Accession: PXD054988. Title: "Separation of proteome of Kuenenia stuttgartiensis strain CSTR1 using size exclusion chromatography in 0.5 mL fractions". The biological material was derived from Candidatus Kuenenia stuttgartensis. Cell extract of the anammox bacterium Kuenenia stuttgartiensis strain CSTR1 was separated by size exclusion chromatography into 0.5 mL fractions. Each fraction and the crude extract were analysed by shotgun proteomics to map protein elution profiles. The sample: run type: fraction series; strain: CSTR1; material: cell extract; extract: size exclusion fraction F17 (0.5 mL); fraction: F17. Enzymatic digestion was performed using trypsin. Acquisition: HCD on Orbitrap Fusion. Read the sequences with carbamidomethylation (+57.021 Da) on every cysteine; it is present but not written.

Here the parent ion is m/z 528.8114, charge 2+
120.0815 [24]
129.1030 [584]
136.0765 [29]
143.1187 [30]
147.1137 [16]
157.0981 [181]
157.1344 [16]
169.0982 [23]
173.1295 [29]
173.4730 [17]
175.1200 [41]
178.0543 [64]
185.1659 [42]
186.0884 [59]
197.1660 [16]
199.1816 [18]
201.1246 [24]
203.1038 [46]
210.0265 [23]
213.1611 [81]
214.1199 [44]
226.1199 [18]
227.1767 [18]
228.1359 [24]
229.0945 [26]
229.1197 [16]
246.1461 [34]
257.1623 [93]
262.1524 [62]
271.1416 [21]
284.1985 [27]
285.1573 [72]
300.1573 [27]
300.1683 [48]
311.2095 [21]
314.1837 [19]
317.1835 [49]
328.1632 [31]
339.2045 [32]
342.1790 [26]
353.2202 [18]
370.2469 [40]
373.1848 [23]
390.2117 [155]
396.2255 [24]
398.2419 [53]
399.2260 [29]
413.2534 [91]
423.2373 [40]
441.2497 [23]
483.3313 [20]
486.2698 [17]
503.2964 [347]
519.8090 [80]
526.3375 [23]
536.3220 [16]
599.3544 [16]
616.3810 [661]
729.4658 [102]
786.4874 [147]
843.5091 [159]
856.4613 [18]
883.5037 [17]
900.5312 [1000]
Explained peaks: y1 (175.1200) | y2 (262.1524) | y3 (390.2117) | y4 (503.2964) | y5 (616.3810) | y6 (729.4658) | y7 (786.4874) | y8 (843.5091) | y9 (900.5312) | b2 (157.0981) | b3 (214.1199) | b4 (271.1416) | b5 (328.1632) | b6 (441.2497) | y3-NH3 (373.1848) | y4-NH3 (486.2698) | y5-NH3 (599.3544) | y8-H2O++ (413.2534) | y9-NH3 (883.5037) | b6-H2O (423.2373) | b7-H2O (536.3220) | a2 (129.1030) | a5 (300.1683) | parent-H2O++ (519.8090) | internal-IL-CO (199.1816) | internal-IL (227.1767) | internal-GGI (228.1359) | internal-GIL (284.1985) | internal-GGGI (285.1573)
Call: GVGGGILLQSR
Confidence: 99%
Close rivals: none
Modifications: none; Elemental formula: C45H81N15O14; Bonds covered: 9 of 10; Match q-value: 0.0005; Protein: Bifunctional purine biosynthesis protein PurH (purH, Q1Q2A3); Protein positions: 380-390; Precursor neutral mass: 1055.608 Da; Residues whose order the peaks leave open: G1-V2